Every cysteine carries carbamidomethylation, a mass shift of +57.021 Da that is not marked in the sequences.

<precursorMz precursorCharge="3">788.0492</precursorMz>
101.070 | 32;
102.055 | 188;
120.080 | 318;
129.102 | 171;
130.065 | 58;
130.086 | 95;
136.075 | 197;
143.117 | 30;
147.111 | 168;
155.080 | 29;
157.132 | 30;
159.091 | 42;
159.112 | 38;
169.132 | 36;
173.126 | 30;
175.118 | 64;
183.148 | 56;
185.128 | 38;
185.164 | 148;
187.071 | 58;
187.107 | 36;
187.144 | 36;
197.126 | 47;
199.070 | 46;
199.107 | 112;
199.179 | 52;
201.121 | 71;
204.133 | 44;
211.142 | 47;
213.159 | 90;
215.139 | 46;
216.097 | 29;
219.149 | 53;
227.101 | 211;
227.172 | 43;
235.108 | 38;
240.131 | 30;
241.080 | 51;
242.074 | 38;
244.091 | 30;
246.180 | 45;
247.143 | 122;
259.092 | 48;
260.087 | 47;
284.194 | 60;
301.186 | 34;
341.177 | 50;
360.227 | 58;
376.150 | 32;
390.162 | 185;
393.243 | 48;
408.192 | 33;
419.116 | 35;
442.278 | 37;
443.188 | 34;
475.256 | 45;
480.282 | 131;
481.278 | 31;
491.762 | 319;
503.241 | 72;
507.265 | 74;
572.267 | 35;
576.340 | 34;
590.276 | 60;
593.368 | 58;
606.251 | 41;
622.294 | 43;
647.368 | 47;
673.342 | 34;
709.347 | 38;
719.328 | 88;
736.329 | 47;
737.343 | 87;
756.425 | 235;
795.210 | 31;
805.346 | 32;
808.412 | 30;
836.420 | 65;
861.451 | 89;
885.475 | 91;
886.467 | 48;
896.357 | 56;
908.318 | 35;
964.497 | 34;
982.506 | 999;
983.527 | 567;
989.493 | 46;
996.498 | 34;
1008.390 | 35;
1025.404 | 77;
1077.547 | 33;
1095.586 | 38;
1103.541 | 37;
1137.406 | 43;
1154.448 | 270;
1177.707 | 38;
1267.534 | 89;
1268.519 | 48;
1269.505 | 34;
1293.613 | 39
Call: VFIM(ox)DNCEELIPEYLSFVK - firm, 99%
Elemental formula: C108H164N22O33S2
Precursor mass error: -0.6 ppm
Explained intensity: 64%
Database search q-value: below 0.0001
Peak annotations: 102.055 = imm(E) | 120.080 = imm(F) | 129.102 = y1-H2O | 130.086 = y1-NH3 | 136.075 = imm(Y) | 147.111 = y1 | 173.126 = int. LS-CO | 183.148 = int. IP-CO | 197.126 = y3 2+ | 199.107 = int. PE-CO | 199.179 = int. LI-CO | 201.121 = int. LS | 211.142 = int. IP | 219.149 = a2 | 227.101 = int. PE | 227.172 = int. LI | 235.108 = int. SF | 241.080 = int. EE-H2O | 246.180 = y2 | 247.143 = b2 | 259.092 = int. EE | 360.227 = b3 | 376.150 = int. IM(ox)D | 390.162 = int. PEY | 393.243 = y3 | 408.192 = int. FIM(ox) | 480.282 = y4 | 491.762 = y8 2+ | 507.265 = b4 | 576.340 = y5-NH3 | 590.276 = int. PEYLS | 593.368 = y5 | 622.294 = b5 | 736.329 = b6 | 737.343 = int. PEYLSF | 756.425 = y6 | 885.475 = y7 | 896.357 = b7 | 964.497 = y8-H2O | 982.506 = y8 | 1008.390 = b8-NH3 | 1025.404 = b8 | 1137.406 = b9-NH3 | 1154.448 = b9 | 1267.534 = b10

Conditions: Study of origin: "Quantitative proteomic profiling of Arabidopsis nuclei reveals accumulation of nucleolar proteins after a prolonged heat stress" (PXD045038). The origin of the sample is Arabidopsis thaliana. Recorded for this sample: strain: Col-0; material: seedling nuclei; time: 15-day-old seedlings; medium: MS medium with 1% sucrose; extract: nuclear protein extract. Cleavage enzyme: trypsin. MS instrument: Q Exactive Plus.